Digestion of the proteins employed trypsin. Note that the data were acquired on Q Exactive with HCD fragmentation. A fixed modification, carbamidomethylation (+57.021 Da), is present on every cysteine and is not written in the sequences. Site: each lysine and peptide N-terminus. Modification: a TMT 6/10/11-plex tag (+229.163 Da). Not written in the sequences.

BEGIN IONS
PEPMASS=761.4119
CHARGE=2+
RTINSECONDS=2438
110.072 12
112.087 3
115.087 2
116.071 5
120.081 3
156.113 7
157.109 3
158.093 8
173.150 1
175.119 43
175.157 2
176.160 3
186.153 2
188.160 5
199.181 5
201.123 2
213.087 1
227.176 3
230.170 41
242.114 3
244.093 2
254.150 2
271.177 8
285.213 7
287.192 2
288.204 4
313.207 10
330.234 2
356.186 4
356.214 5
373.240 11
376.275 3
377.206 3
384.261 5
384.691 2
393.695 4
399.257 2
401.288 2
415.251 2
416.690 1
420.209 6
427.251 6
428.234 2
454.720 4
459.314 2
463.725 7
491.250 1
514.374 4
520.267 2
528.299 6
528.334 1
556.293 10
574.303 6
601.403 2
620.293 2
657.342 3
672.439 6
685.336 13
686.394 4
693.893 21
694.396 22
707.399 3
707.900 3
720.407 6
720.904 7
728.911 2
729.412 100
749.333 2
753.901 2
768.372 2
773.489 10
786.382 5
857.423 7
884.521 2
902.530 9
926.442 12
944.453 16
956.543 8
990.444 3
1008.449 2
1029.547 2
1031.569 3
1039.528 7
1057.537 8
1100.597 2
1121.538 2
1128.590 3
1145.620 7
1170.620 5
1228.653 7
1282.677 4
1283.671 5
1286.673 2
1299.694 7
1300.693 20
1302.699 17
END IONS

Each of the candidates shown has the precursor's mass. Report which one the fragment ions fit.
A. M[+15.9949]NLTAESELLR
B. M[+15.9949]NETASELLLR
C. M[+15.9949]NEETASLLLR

C: M[+15.9949]NEETASLLLR. b and y ions with a match: 8 for A, 12 for B and 16 for C.

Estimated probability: 99%
Ion assignments:
- 729.412: prec-64^2
- 175.119: y1
- 230.170: whole tag
- 944.453: b7-64
- 685.336: b4-64
- 556.293: b3-64
- 773.489: y7
- 902.530: y8
- 271.177: y2-17
- 1057.537: b8-64
- 158.093: y1-17
- 857.423: b6-64
- 1145.620: y10
- 427.251: b2-64
- 672.439: y6
- 1170.620: b9-64
- 786.382: b5-64
- 384.261: y3-17
- 288.204: y2
- 514.374: y4
- 990.444: b7-18
- 1031.569: y9
- 112.087: Imm-R-17
- 377.206: b1
- 157.109: y1-18
- 1128.590: y10-17
- 601.403: y5
- 749.333: b4
- 1121.538: b8
- 620.293: b3
- 884.521: y8-18
- 401.288: y3
- 1008.449: b7
- 491.250: b2